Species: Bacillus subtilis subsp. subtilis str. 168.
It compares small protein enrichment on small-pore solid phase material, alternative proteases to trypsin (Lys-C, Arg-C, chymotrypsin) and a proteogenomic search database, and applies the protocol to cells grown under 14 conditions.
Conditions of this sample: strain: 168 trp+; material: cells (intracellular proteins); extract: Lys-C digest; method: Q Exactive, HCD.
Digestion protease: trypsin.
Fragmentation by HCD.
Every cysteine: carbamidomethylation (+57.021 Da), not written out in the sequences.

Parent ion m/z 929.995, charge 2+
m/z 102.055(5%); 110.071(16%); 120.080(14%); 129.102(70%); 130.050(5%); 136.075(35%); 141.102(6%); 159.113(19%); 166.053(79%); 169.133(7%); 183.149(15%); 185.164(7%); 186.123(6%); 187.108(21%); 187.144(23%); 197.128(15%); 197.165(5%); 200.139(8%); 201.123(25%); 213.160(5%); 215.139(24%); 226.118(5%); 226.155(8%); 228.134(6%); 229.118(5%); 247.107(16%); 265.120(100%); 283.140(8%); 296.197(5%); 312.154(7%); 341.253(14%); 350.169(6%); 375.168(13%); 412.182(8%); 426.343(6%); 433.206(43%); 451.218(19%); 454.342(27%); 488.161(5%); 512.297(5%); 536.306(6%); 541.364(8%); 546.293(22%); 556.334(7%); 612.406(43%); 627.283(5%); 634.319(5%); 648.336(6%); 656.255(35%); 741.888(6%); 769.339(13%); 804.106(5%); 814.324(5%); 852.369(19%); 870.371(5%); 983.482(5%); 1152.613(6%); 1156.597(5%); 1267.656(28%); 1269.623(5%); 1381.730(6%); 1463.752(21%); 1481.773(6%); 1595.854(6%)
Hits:
1. KVIISAPANEEDITIVM[Oxidation], probability 0.99
Mods: oxidation on M17
Source protein: Glyceraldehyde-3-phosphate dehydrogenase 1 (gapA, P09124)
Specificity: one end was not made by the enzyme
Fragment ions:
* 166.053 = y1
* 265.120 = y2
* 341.253 = b3
* 454.342 = b4
* 541.364 = b5
* 612.406 = b6
* 512.297 = b10^2
* 1152.613 = b11
* 1267.656 = b12
* 634.319 = b12^2
* 1481.773 = b14
* 201.123 = y2-CH4SO
* 1463.752 = b14-H2O
* 426.343 = a4
* 283.140 = internal PAN
* 412.182 = internal PANE
* 488.161 = internal NEED
* 102.055 = imm. E